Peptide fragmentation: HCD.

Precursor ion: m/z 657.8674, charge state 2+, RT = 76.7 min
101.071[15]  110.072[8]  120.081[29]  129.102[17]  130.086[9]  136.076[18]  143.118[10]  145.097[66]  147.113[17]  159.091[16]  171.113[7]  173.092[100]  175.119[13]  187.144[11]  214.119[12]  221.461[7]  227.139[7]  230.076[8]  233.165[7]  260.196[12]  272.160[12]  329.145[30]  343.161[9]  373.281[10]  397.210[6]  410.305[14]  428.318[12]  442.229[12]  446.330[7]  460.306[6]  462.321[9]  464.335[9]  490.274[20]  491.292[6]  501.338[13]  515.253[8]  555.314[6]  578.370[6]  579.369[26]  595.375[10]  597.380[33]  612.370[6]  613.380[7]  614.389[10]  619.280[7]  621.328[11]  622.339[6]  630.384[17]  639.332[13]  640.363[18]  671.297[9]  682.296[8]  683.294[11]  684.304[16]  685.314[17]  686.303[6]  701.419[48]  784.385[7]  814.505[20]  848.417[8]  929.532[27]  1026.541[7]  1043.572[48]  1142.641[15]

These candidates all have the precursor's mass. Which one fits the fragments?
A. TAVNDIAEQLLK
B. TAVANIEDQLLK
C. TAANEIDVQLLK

A (TAVNDIAEQLLK). In terms of matched b and y ions, the counts are 12 for A, 8 for B and 6 for C.

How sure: very strong, 99%
Annotated peaks: [(101.071, "imm. Q"), (129.102, "y(1)-H2O"), (130.086, "y(1)-NH3"), (143.118, "AV-CO internal"), (145.097, "a(2)"), (147.113, "y(1)"), (171.113, "AV internal"), (173.092, "b(2)"), (214.119, "VN internal"), (230.076, "ND internal"), (260.196, "y(2)"), (272.160, "b(3)"), (329.145, "VND internal"), (343.161, "NDI internal"), (373.281, "y(3)"), (442.229, "VNDI internal"), (501.338, "y(4)"), (612.370, "y(5)-H2O"), (630.384, "y(5)"), (701.419, "y(6)"), (814.505, "y(7)"), (929.532, "y(8)"), (1026.541, "y(9)-NH3"), (1043.572, "y(9)"), (1142.641, "y(10)")]